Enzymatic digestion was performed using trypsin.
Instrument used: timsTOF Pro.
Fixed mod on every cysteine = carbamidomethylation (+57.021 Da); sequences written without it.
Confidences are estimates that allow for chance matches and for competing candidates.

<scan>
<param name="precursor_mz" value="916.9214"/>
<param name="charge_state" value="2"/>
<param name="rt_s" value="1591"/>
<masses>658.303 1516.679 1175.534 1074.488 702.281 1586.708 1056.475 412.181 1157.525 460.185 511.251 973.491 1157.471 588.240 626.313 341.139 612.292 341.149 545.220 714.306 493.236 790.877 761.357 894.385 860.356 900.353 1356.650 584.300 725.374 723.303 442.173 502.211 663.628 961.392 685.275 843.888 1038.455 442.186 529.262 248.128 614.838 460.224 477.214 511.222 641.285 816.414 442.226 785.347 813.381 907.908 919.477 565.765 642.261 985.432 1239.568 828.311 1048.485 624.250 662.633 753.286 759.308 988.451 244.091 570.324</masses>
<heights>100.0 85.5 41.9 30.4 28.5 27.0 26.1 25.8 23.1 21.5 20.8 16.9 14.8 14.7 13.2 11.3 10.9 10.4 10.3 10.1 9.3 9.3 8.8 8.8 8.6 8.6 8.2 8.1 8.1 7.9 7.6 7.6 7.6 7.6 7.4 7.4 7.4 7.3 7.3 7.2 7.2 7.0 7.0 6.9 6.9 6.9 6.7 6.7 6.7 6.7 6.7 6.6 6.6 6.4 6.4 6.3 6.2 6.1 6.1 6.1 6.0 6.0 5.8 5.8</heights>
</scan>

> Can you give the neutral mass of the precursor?
1831.828 Da; that is (m/z − 1.00728) times 2.

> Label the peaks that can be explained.
y6+ = 658.303, y9+ = 973.491, b4+ = 460.185, b5+ = 588.240, b6+ = 702.281, b7+ = 759.308, b8+ = 860.356, b10+ = 1074.488, b11+ = 1175.534, b15+ = 1586.708, b4-H2O+ = 442.173, b10-H2O+ = 1056.475, b11-H2O+ = 1157.525, precursor-H2O++ = 907.908, internal-DQ = 244.091, internal-PDQA = 412.181, internal-PDQAV = 511.251

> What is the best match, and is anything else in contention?
#1 AMEQQNGTTLTPDQAVE (almost certain, 99%)

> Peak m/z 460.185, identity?
The peak at m/z 460.185 is b4+: the first 4 residues (AMEQ), charge 1+.